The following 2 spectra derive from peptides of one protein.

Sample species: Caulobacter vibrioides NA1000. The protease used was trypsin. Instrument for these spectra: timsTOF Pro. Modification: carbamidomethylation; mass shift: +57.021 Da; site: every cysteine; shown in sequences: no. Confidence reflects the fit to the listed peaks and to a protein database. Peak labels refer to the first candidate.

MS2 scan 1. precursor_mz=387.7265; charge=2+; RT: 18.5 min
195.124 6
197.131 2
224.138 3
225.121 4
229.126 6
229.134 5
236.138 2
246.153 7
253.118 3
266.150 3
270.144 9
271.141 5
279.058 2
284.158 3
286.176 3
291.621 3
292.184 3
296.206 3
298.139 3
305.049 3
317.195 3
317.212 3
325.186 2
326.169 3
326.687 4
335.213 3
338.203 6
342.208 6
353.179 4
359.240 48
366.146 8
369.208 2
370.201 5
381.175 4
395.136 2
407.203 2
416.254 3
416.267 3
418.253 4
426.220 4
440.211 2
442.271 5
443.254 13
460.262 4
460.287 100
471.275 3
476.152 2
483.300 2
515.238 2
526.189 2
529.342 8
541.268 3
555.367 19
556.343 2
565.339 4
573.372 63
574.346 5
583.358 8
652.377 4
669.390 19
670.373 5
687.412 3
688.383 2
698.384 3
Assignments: [(246.153, "y2"), (359.240, "y3"), (460.287, "y4"), (573.372, "y5"), (687.412, "y6"), (229.126, "y2-NH3"), (342.208, "y3-NH3"), (442.271, "y4-H2O"), (443.254, "y4-NH3"), (555.367, "y5-H2O"), (556.343, "y5-NH3"), (298.139, "b3-NH3"), (286.176, "internal TLA")]
Leading candidate: SNLTLAR
Assignment confidence: high, 99%
Other possibilities: none close

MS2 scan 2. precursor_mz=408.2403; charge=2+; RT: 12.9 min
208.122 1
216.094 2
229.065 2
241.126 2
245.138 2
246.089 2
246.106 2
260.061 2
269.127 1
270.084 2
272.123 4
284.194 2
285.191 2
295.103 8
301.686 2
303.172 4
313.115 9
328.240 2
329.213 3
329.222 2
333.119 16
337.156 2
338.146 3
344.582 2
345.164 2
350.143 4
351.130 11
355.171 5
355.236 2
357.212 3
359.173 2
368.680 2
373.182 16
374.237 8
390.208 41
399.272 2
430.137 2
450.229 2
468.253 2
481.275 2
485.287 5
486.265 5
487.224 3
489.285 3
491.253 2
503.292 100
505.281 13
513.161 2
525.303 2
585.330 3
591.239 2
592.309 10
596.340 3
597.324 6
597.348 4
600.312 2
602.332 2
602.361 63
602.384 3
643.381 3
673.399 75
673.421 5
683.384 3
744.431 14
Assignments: [(303.172, "y2"), (390.208, "y3"), (503.292, "y4"), (602.361, "y5"), (301.686, "y5^2"), (673.399, "y6"), (744.431, "y7"), (373.182, "y3-NH3"), (485.287, "y4-H2O"), (486.265, "y4-NH3"), (585.330, "y5-NH3"), (284.194, "internal AVI"), (355.236, "internal AAVI")]
Leading candidate: AAAVISQR
Assignment confidence: high, 99%
Other possibilities: none close

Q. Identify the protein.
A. Parvulin-like PPIase (CCNA_01971, A0A0H3C975).

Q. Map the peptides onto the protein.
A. AAAVISQR (289-296), SNLTLAR (625-631).

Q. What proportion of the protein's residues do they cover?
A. 15/654 residues (2%).